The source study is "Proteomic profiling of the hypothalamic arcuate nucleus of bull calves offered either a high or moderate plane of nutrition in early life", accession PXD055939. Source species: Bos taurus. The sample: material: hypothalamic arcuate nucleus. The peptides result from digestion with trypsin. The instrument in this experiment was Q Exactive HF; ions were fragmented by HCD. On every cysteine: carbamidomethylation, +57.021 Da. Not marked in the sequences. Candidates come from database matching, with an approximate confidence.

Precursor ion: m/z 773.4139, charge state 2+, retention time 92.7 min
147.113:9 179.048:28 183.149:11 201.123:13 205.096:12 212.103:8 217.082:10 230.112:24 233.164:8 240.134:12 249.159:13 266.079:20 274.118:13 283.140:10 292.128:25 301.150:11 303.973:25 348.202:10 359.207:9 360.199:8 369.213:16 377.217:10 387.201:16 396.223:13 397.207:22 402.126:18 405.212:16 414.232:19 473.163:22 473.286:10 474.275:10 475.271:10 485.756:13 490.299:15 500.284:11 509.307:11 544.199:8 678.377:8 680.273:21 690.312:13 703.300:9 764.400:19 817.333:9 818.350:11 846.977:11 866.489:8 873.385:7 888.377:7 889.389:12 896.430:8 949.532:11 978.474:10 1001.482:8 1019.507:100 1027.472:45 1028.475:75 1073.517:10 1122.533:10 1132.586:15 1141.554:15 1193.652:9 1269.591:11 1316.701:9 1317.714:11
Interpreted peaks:
y1 +K: 147.113
y6: 678.377
y9 +PDE: 1019.507
y10 +I: 1132.586
y12 +AL: 1316.701
b2 +QT: 230.112
b3 +A: 301.150
b4 +L: 414.232
y9-H2O: 1001.482
b2-H2O: 212.103
b3-H2O: 283.140
b4-H2O: 396.223
b4-NH3: 397.207
b5-H2O: 509.307
precursor-H2O++: 764.400
y12 13C: 1317.714
Plausible peptides:
1. QTALIPDEVFDAVK (prob. 90%)
Mods: none | Molecular formula: C70H112N16O23 | Monoisotopic mass: 1544.8086 Da | Precursor mass error: +3.0 ppm | Explained intensity: 30% | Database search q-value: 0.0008
Another precursor seems to contribute: FGSLLPIHPVMSSC [z=2] - y1 179.048, b2 205.096, y2 266.079, b3 292.128, b4 405.212, y6 680.273, y7 817.333, y9 1027.472